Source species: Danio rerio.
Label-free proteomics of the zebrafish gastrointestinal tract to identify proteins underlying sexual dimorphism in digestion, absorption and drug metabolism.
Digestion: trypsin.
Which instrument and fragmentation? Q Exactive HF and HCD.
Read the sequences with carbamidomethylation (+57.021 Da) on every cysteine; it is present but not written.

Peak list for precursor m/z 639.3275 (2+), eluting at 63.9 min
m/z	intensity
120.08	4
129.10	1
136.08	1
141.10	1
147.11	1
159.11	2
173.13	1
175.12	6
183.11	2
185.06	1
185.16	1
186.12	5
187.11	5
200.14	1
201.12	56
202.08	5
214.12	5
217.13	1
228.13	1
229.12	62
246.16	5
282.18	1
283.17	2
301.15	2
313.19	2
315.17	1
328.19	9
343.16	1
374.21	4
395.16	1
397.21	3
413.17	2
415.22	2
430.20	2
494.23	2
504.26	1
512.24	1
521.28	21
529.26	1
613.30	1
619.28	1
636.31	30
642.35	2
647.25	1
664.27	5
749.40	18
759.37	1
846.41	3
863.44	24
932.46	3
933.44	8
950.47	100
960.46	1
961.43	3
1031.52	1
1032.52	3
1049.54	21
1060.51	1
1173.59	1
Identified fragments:
  175.12 y_1
  246.16 y_2
  374.21 y_3
  521.28 y_4
  636.31 y_5
  749.40 y_6
  863.44 y_7
  950.47 y_8
  1049.54 y_9
  229.12 b_2
  328.19 b_3
  415.22 b_4
  529.26 b_5
  642.35 b_6
  504.26 y_4-NH3
  619.28 y_5-NH3
  846.41 y_7-NH3
  932.46 y_8-H2O
  933.44 y_8-NH3
  1031.52 y_9-H2O
  397.21 b_4-H2O
  512.24 b_5-NH3
  201.12 a_2
  159.11 internal-VS-CO
  187.11 internal-VS
  200.14 internal-NL-CO
  202.08 internal-SN
  228.13 internal-NL
  301.15 internal-VSN
  315.17 internal-SNL
  343.16 internal-NLD
  430.20 internal-SNLD
  120.08 immonium F
Top candidate: DLVSNLDFQAR (0.99)
Mods: none
Calculated mass: 1276.6412 Da
Precursor error: -0.6 ppm
Intensity explained: 89%
Bonds covered: 9 of 10
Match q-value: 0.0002
From protein: Prosaposin isoform X2 (sftpba, A0AC58GLA8)
Position in protein: 59-69
Organism: Danio rerio
Neutral mass: 1276.640 Da